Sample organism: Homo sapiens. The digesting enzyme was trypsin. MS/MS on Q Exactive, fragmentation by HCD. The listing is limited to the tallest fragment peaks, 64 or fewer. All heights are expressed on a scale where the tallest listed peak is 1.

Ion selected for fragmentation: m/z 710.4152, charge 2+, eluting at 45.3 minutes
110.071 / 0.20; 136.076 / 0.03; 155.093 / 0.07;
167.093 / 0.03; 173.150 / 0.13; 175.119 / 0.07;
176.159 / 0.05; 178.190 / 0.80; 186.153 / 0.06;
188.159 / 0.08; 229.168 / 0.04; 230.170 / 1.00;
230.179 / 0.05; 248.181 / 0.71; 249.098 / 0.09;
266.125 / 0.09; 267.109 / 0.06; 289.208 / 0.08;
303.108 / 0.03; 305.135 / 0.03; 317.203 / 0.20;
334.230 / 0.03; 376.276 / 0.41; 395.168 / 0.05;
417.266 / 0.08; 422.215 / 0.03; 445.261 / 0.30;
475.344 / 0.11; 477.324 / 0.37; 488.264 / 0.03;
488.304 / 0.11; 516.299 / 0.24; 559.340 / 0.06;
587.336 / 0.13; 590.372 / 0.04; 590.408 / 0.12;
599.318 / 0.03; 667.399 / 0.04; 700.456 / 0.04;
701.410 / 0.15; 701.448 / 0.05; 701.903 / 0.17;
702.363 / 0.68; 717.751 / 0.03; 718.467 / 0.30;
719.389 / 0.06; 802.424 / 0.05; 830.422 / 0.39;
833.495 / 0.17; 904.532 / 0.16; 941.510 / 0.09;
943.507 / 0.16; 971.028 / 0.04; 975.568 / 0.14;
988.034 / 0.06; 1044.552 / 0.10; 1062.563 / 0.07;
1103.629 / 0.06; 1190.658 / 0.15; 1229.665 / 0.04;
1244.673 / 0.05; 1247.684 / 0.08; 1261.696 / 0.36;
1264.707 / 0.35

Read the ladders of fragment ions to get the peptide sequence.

Since the precursor at m/z 710.4152 has charge 2+, its neutral mass is 1418.816 Da.

y ions read from the C-terminal end; the starting point is water plus a proton (19.018):
y1 376.276: +357.258 = K(+229.16)
y2 477.324: +101.048 = T
y3 590.408: +113.084 = L/I
y4 718.467: +128.059 = Q
y5 833.495: +115.028 = D
y6 904.532: +71.037 = A
y7 975.568: +71.036 = A
y8 1103.629: +128.061 = Q
From the last y ion up to MH+: 316.19 = S with the terminal +229.16

The b series is read from the N-terminus and starts from a proton (1.007):
b1 317.203: +316.196 = S with the terminal +229.16
b2 445.261: +128.058 = Q
b3 516.299: +71.038 = A
b4 587.336: +71.037 = A
b5 702.363: +115.027 = D
b6 830.422: +128.059 = Q
b7 943.507: +113.085 = L/I
b8 1044.552: +101.045 = T
Gap from the last b ion to MH+ - H2O: 357.26 = K(+229.16)

The peptide assignment is [+229.1629]-SQAADQITK[+229.1629], for which the calculated mass is 1418.813 Da. Telling L from I takes more than these masses.

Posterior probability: 0.99
Explained peaks: 230.170 cleaved tag, 289.208 a1, 317.203 b1, 376.276 y1, 417.266 a2, 445.261 b2, 477.324 y2, 488.304 a3, 516.299 b3, 559.340 a4, 587.336 b4, 590.408 y3, 700.456 y4-18, 701.410 p-18(2+), 701.903 p-17(2+), 702.363 b5, 718.467 y4, 802.424 a6, 830.422 b6, 833.495 y5, 904.532 y6, 943.507 b7, 975.568 y7, 1044.552 b8, 1103.629 y8